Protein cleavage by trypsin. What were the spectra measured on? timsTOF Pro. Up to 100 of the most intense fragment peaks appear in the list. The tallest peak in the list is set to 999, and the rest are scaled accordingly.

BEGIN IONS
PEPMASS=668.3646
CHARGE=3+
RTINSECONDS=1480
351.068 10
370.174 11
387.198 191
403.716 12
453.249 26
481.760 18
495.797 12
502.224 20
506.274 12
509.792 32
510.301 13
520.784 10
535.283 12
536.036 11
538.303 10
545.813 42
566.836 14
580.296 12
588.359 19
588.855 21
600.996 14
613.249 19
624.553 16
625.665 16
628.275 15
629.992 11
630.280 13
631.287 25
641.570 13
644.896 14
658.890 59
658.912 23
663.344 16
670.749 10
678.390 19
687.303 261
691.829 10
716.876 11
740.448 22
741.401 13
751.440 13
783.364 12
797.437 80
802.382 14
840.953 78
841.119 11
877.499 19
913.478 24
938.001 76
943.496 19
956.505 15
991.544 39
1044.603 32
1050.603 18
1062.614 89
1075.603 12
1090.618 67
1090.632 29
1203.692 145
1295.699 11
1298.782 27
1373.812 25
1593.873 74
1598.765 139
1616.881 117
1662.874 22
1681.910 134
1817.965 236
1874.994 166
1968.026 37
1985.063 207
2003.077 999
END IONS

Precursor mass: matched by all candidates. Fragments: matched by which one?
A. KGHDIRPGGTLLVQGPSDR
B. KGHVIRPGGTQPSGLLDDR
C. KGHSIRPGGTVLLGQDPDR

Candidate C, KGHSIRPGGTVLLGQDPDR. Tally of matched b and y ions: 4 for A, 4 for B and 19 for C.

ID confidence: firm, 99%
Marked peaks:
2003.077: p
687.303: y6
1817.965: y17
387.198: y3
1874.994: y18
1203.692: b12
1616.881: b16
1062.614: a11
797.437: y15 2+
840.953: y16 2+
938.001: y18 2+
1593.873: y15
1090.618: b11
658.890: b13 2+
545.813: b11 2+
991.544: b10
1298.782: b13-H2O
1373.812: b14
913.478: y8
1662.874: y16-H2O
502.224: y4
678.390: b14-H2O 2+
613.249: y5-NH3
625.665: y18 3+
630.280: y5
751.440: b15 2+
506.274: b5-NH3
783.364: y7-NH3
370.174: y3-NH3